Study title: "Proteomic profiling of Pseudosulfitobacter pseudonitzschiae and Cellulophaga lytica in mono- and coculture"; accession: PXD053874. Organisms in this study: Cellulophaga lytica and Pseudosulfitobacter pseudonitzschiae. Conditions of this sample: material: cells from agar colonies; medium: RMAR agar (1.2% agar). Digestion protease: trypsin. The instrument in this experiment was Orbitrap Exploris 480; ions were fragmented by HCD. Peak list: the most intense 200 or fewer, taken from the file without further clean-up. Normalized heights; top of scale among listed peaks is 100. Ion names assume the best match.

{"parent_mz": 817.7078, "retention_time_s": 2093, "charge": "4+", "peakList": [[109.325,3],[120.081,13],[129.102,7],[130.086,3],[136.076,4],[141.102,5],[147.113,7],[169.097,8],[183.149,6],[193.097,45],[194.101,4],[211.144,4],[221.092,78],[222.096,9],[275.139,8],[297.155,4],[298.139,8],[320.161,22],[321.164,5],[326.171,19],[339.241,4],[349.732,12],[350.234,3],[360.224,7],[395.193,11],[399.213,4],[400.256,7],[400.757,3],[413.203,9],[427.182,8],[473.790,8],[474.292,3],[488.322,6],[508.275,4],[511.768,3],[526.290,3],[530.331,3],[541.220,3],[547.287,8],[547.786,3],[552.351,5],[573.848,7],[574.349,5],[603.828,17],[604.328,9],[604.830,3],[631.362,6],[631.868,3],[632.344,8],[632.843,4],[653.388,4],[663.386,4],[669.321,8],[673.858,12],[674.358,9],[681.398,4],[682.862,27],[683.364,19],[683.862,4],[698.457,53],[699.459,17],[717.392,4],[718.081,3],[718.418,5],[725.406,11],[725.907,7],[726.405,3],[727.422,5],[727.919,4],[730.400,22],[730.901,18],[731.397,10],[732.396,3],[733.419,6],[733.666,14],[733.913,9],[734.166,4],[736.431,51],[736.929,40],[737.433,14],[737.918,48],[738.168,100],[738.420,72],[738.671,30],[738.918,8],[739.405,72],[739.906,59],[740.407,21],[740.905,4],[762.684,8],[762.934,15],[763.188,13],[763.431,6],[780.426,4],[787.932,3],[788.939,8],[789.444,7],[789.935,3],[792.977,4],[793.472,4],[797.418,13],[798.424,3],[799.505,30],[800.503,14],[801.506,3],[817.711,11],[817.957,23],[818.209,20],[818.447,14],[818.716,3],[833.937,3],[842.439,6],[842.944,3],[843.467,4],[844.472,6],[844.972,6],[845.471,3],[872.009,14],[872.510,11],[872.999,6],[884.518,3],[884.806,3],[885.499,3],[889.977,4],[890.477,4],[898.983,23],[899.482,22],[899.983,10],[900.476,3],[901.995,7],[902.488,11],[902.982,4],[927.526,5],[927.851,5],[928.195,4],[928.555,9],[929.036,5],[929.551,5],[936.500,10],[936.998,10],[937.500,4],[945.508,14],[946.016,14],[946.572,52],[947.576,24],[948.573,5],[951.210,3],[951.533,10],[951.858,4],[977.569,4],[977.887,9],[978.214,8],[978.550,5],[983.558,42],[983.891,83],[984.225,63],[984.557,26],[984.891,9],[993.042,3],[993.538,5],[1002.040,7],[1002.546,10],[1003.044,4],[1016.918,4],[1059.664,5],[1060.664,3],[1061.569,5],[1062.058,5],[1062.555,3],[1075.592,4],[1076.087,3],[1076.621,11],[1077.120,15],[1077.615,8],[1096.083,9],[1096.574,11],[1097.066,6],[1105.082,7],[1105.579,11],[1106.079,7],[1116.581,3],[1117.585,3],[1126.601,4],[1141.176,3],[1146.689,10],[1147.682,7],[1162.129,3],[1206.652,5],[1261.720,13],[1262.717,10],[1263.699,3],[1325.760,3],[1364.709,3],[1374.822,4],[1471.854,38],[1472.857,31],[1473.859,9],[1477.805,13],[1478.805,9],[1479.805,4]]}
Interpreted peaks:
147.113 → y1
360.224 → y3
488.322 → y4
698.457 → y6
349.732 → y6 2+
799.505 → y7
400.256 → y7 2+
946.572 → y8
473.790 → y8 2+
1059.664 → y9
530.331 → y9 2+
1146.689 → y10
573.848 → y10 2+
1261.720 → y11
631.362 → y11 2+
1471.854 → y13
736.431 → y13 2+
792.977 → y14 2+
872.009 → y16 2+
928.555 → y17 2+
1076.621 → y21 2+
718.081 → y21 3+
884.518 → y25 3+
927.526 → y26 3+
951.210 → y27 3+
983.558 → y28 3+
737.918 → y28 4+
762.684 → y29 4+
221.092 → b2
320.161 → b3
1116.581 → b10
842.439 → b17 2+
898.983 → b18 2+
1061.569 → b21 2+
1105.082 → b22 2+
129.102 → y1-H2O
130.086 → y1-NH3
727.422 → y13-H2O 2+
889.977 → b18-H2O 2+
890.477 → b18-NH3 2+
1096.083 → b22-H2O 2+
193.097 → a2
817.711 → precursor 4+
141.102 → PA-CO internal
169.097 → PA internal
183.149 → IP-CO internal
211.144 → IP internal
297.155 → PGAA internal
298.139 → PAE internal
326.171 → PID internal
339.241 → PIK internal
413.203 → PIDS internal
427.182 → PAEE internal
526.290 → PIDSI internal
552.351 → PIKNV internal
669.321 → PAEENK internal
120.081 → imm F
136.076 → imm Y
194.101 → a2 M+1
222.096 → b2 M+1
321.164 → b3 M+1
350.234 → y6 2+ M+1
400.757 → y7 2+ M+1
474.292 → y8 2+ M+1
574.349 → y10 2+ M+1
631.868 → y11 2+ M+1
699.459 → y6 M+1
718.418 → y21 3+ M+1
727.919 → y13-H2O 2+ M+1
736.929 → y13 2+ M+1
737.433 → y13 2+ M+2
738.168 → y28 4+ M+1
738.420 → y28 4+ M+2
738.671 → y28 4+ M+3
762.934 → y29 4+ M+1
763.188 → y29 4+ M+2
793.472 → y14 2+ M+1
800.503 → y7 M+1
801.506 → y7 M+2
817.957 → precursor 4+ M+1
818.209 → precursor 4+ M+2
842.944 → b17 2+ M+1
872.510 → y16 2+ M+1
899.482 → b18 2+ M+1
899.983 → b18 2+ M+2
947.576 → y8 M+1
948.573 → y8 M+2
983.891 → y28 3+ M+1
984.225 → y28 3+ M+2
984.557 → y28 3+ M+3
1060.664 → y9 M+1
1077.120 → y21 2+ M+1
1077.615 → y21 2+ M+2
1105.579 → b22 2+ M+1
1106.079 → b22 2+ M+2
1117.585 → b10 M+1
1262.717 → y11 M+1
1472.857 → y13 M+1
1473.859 → y13 M+2
Likeliest peptide: GYVPAEENKKPGAAIGTIPIDSIFTPIKNVK, probability 99%
Mods: none; Explained intensity: 66%; Bond coverage: 19 of 30; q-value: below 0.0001; Protein match: DNA-directed RNA polymerase subunit alpha (rpoA, F0RF18); Taxon: Cellulophaga lytica